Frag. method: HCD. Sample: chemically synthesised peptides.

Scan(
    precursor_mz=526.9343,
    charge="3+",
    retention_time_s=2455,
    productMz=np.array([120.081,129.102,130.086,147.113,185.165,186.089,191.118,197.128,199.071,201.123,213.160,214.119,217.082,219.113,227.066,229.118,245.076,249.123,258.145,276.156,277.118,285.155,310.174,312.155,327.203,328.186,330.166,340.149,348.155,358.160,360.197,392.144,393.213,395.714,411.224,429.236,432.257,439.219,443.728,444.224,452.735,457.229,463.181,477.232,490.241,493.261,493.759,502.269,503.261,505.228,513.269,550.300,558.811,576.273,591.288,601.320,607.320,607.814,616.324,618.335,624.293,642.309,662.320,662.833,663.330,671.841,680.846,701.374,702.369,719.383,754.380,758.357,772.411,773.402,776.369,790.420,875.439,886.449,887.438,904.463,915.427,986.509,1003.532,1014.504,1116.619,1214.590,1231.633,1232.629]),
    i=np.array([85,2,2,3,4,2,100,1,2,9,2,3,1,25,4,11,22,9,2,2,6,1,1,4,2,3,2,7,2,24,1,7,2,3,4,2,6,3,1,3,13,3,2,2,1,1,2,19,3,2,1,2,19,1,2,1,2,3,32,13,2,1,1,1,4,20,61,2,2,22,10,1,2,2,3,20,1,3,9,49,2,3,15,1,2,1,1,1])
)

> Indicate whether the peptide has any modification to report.
No modifications to list.

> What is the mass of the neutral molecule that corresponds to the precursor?
Neutral mass: 1577.781 Da; formula: (m/z − 1.00728) × 3.

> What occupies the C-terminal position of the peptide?
K, that is, lysine.

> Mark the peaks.
147.113 (y1) | 276.156 (y2) | 432.257 (y3) | 618.335 (y4) | 719.383 (y5) | 360.197 (y5^2) | 790.420 (y6) | 395.714 (y6^2) | 904.463 (y7) | 452.735 (y7^2) | 1003.532 (y8) | 502.269 (y8^2) | 1116.619 (y9) | 558.811 (y9^2) | 1231.633 (y10) | 616.324 (y10^2) | 680.846 (y11^2) | 754.380 (y12^2) | 219.113 (b2) | 348.155 (b3) | 463.181 (b4) | 129.102 (y1-H2O) | 130.086 (y1-NH3) | 258.145 (y2-H2O) | 701.374 (y5-H2O) | 772.411 (y6-H2O) | 886.449 (y7-H2O) | 887.438 (y7-NH3) | 443.728 (y7-H2O^2) | 444.224 (y7-NH3^2) | 986.509 (y8-NH3) | 493.261 (y8-H2O^2) | 493.759 (y8-NH3^2) | 550.300 (y9-NH3^2) | 607.320 (y10-H2O^2) | 607.814 (y10-NH3^2) | 671.841 (y11-H2O^2) | 191.118 (a2) | 185.165 (LV-CO internal) | 186.089 (NA internal) | 201.123 (DL-CO internal) | 213.160 (LV internal) | 214.119 (VN internal) | 217.082 (ED-CO internal) | 227.066 (ED-H2O internal) | 229.118 (DL internal) | 245.076 (ED internal) | 249.123 (FE-CO internal) | 277.118 (FE internal) | 285.155 (VNA internal) | 327.203 (LVN internal) | 328.186 (DLV internal) | 340.149 (EDL-H2O internal) | 358.160 (EDL internal) | 392.144 (FED internal) | 457.229 (EDLV internal) | 505.228 (FEDL internal) | 120.081 (immonium F) | 1232.629 (y10 13C)

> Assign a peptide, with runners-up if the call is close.
AFEDLVNATWREK (prob. 0.99)